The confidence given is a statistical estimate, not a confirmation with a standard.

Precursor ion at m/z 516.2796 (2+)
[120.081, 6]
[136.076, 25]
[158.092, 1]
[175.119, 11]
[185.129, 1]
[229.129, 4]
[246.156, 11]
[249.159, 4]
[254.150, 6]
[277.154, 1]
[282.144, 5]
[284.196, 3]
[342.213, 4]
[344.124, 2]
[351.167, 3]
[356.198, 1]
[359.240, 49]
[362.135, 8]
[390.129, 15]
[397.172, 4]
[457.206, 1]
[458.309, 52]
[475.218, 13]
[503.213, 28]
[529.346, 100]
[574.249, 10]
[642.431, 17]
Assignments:
m/z 175.119: y(1)
m/z 246.156: y(2)
m/z 359.240: y(3)
m/z 458.309: y(4)
m/z 529.346: y(5)
m/z 642.431: y(6)
m/z 390.129: b(3)
m/z 503.213: b(4)
m/z 574.249: b(5)
m/z 158.092: y(1)-NH3
m/z 229.129: y(2)-NH3
m/z 342.213: y(3)-NH3
m/z 362.135: a(3)
m/z 475.218: a(4)
m/z 185.129: internal LA
m/z 249.159: internal YL-CO
m/z 277.154: internal YL
m/z 284.196: internal LAV
m/z 136.076: immonium Y
Rank 1: [-17.0265]-QDYLAVLAR
Estimated confidence: near certain
Modified residues: cyclisation to pyroglutamate on the N-terminus; Elemental formula: C47H74N12O14; Calculated monoisotopic mass: 1030.5447 Da; Precursor error: -0.1 ppm; Intensity explained: 93%; Cleavages seen: 6 of 8; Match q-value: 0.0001; Species: Trichoplusia ni; Measured neutral mass: 1030.545 Da

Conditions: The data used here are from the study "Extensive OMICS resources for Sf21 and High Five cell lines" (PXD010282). The study's record names Spodoptera frugiperda and Trichoplusia ni. Protease used: trypsin. The peak lists were processed by MaxQuant, which moves fragments of known charge to their 1+ m/z.